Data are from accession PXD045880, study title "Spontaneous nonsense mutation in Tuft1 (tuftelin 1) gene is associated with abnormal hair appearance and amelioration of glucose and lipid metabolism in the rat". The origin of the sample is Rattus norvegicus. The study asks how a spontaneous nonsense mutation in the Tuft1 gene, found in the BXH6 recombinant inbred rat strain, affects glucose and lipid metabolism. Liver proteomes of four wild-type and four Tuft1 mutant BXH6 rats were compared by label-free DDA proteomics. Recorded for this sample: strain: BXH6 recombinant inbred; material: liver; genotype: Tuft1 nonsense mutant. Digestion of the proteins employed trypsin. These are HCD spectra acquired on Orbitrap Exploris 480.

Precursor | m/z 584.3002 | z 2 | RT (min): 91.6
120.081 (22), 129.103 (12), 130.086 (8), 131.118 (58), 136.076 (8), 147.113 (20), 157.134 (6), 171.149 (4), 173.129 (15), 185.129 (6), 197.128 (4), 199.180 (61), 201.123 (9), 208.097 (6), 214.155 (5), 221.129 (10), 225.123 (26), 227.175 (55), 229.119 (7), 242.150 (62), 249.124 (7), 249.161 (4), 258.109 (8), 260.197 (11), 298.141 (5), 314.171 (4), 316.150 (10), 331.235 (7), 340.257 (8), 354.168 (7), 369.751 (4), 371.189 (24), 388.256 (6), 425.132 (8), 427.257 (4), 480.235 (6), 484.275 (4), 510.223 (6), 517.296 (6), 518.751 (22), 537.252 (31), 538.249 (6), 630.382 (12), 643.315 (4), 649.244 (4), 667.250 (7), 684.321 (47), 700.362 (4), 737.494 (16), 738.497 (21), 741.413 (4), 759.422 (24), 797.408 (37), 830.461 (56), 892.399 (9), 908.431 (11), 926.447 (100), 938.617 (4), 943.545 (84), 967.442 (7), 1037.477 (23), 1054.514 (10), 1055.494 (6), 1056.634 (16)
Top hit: LQELFGC[Methylthio]AIK
P(correct): 0.99
Modifications: methylthio (MMTS) blocking on C7
Calculated mass: 1166.5828 Da
Error: +2.6 ppm
Matched intensity: 47%
Cleavages seen: 9 of 9
Residues the ladder does not order: none
Peaks accounted for:
120.081 22 imm. F
129.103 12 y1-H2O
130.086 8 y1-NH3
131.118 58 unassigned
136.076 8 unassigned
147.113 20 y1
157.134 6 internal AI-CO
171.149 4 unassigned
173.129 15 unassigned
185.129 6 internal AI
197.128 4 unassigned
199.180 61 unassigned
201.123 9 unassigned
208.097 6 unassigned
214.155 5 a2
221.129 10 unassigned
225.123 26 b2-NH3
227.175 55 unassigned
229.119 7 unassigned
242.150 62 b2
249.124 7 unassigned
249.161 4 unassigned
258.109 8 internal QE
260.197 11 y2
298.141 5 unassigned
314.171 4 unassigned
316.150 10 unassigned
331.235 7 y3
340.257 8 unassigned
354.168 7 b3-NH3
369.751 4 unassigned
371.189 24 b3
388.256 6 unassigned
425.132 8 internal FGC[Methylthio]A
427.257 4 unassigned
480.235 6 y4
484.275 4 b4
510.223 6 unassigned
517.296 6 unassigned
518.751 22 y9-H2O(2+)
537.252 31 y5
538.249 6 unassigned
630.382 12 unassigned
643.315 4 unassigned
649.244 4 unassigned
667.250 7 unassigned
684.321 47 y6
700.362 4 unassigned
737.494 16 unassigned
738.497 21 unassigned
741.413 4 unassigned
759.422 24 unassigned
797.408 37 y7
830.461 56 unassigned
892.399 9 unassigned
908.431 11 y8-H2O
926.447 100 y8
938.617 4 unassigned
943.545 84 unassigned
967.442 7 unassigned
1037.477 23 y9-NH3
1054.514 10 y9
1055.494 6 unassigned
1056.634 16 unassigned